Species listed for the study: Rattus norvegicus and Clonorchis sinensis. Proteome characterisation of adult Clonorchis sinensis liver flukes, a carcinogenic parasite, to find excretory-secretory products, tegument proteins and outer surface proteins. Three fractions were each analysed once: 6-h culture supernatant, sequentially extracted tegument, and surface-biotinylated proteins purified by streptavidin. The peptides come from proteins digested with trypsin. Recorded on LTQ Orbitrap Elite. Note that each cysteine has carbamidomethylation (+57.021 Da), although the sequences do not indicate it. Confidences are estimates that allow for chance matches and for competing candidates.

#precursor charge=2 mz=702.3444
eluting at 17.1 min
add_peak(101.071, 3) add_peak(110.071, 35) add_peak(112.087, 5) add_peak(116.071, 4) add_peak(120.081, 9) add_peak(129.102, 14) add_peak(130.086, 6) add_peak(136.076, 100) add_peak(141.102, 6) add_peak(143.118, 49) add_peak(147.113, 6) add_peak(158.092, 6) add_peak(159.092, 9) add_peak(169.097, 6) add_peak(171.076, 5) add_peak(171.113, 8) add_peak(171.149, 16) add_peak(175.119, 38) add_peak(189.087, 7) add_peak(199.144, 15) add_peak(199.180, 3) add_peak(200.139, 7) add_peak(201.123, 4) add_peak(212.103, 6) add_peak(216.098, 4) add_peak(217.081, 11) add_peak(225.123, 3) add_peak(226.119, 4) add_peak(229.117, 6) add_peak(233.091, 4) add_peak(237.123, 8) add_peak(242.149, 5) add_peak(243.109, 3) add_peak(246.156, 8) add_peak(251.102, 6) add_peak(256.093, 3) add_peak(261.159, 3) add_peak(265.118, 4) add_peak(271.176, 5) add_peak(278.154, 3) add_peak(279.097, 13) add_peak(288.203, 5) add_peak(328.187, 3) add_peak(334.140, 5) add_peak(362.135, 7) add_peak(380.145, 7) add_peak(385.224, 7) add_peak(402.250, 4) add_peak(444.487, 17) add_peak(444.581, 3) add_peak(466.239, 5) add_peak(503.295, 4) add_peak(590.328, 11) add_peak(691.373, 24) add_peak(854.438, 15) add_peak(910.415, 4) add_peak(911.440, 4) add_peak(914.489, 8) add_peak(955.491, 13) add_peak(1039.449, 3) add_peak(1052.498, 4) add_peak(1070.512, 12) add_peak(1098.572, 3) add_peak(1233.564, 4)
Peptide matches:
- GIYDTYTSTNLR (high)
Elemental formula: C61H94N16O22
Error: +1.0 ppm
Explained intensity: 61%
Neutral mass: 1402.674 Da
Order not shown by the fragments: G1-I2
Identified fragments: 112.087 is immonium R-NH3, 136.076 is immonium Y, 143.118 is a2, 158.092 is y1-NH3, 171.076 is int TS-H2O, 171.113 is b2, 175.119 is y1, 189.087 is int TS, 216.098 is int TN, 217.081 is int DT, 237.123 is int TY-CO, 251.102 is int YD-CO, 265.118 is int TY, 271.176 is y2-NH3, 279.097 is int YD, 288.203 is y2, 362.135 is int YDT-H2O, 380.145 is int YDT, 385.224 is y3-NH3, 402.250 is y3, 503.295 is y4, 590.328 is y5, 691.373 is y6, 854.438 is y7, 955.491 is y8, 1052.498 is y9-H2O, 1070.512 is y9, 1233.564 is y10